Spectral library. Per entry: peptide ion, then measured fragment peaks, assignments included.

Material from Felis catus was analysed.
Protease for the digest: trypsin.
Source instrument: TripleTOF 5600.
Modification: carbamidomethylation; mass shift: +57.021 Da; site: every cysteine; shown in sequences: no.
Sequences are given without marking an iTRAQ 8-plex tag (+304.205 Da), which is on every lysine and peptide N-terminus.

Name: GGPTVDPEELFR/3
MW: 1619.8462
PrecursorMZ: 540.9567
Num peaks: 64
132.081 5
136.076 16
141.097 11
143.103 7
145.102 9
147.108 9
158.092 8 y1-NH3
159.091 16
166.104 7
175.120 29 y1
199.107 14 PT internal
201.182 19
215.105 6
219.193 11
221.193 7
227.096 7
227.106 16
233.128 7
241.081 4
243.139 7
261.119 5
286.181 4
300.175 4
305.164 11 y2-NH3
305.209 8
305.214 16 cleaved tag
322.188 9 y2
356.146 22 PEE internal
362.228 24 b1
362.245 18
391.259 12 a2
418.241 7 y3-NH3
418.303 12
419.254 100 b2
435.264 10 y3
435.282 9
469.233 9
534.283 11
546.315 6
546.353 14
564.314 25 y4
564.336 5
573.326 6
589.357 10 a4
589.390 4
593.346 5
599.342 23 b4-H2O
599.370 7
617.328 7
617.357 18 b4
659.426 4
661.332 6
675.338 11 y5-H2O
693.348 21 y5
693.377 11
756.393 6
776.359 5
790.377 19
790.412 75 y6
790.415 7
791.447 8
831.471 5
853.466 5
905.424 6 y7
Match confidence: very strong, 99%

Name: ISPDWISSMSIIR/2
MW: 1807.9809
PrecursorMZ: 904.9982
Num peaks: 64
141.090 7
141.100 9
143.100 10
145.107 11
147.111 11
159.091 8 immonium W
175.117 16 y1
201.173 9
201.184 19
203.182 10
219.181 10
219.194 22
221.199 6
255.086 10
257.095 11
259.091 6
261.095 21
261.111 7
271.179 6 y2-NH3
288.204 6 y2
304.220 10
305.210 19 cleaved tag
390.133 6
390.295 13 a1
399.164 6 PDW internal
417.298 6
418.294 79 b1
451.312 14
477.339 7 a2
487.301 17
487.320 15 b2-H2O
505.308 8
505.329 25 b2
599.269 6
653.424 8
706.390 8 y6
717.386 7
717.407 17 b4
792.451 9
793.398 6
793.433 23 y7
895.996 9 parent-H2O 2+
1016.563 9 b6
1092.554 18
1092.574 15
1092.585 19 y9
1092.607 38
1092.641 9
1093.628 10
1103.603 6 b7
1207.647 10
1304.634 34
1304.667 40 y11
1304.687 29
1304.711 26
1304.764 10
1361.689 11
1373.724 9
1391.675 100 y12
1391.727 46
1391.767 32
1391.811 6
1408.700 6 b10
1486.769 11
Match confidence: very strong, 99%

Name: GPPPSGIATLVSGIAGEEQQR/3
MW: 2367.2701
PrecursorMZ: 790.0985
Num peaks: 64
147.106 10
159.092 12
175.121 25 y1
201.184 27
219.193 15
255.090 12
261.101 81
261.117 10
268.168 10
278.674 11
286.149 10 y2-NH3
362.221 18
362.235 39 b1
376.254 15
418.297 13
431.239 19 y3
459.291 16 b2
560.259 11
560.289 17 y4
689.307 10
703.380 17
746.331 27 y6
746.355 67
779.429 27 b6-H2O
797.440 100 b6
797.467 33
798.430 15
811.390 23
817.380 52 y7
817.400 45
818.358 11
882.554 11
910.489 12
910.521 18
910.528 27 b7
910.548 22
930.454 20 y8
957.486 11
981.556 10
981.567 24 b8
981.585 21
987.485 44 y9
987.513 26
987.529 18
1038.608 11
1064.570 17
1064.592 18
1064.602 38 b9-H2O
1064.619 42
1074.479 12
1074.511 77 y10
1074.533 39
1074.560 21
1075.581 12
1082.625 20 b9
1161.652 12
1173.576 41 y11
1173.628 18
1177.708 19 b10-H2O
1195.679 12 b10
1275.661 10
1275.740 12
1286.686 14 y12
1437.823 14
Match confidence: very strong, 99%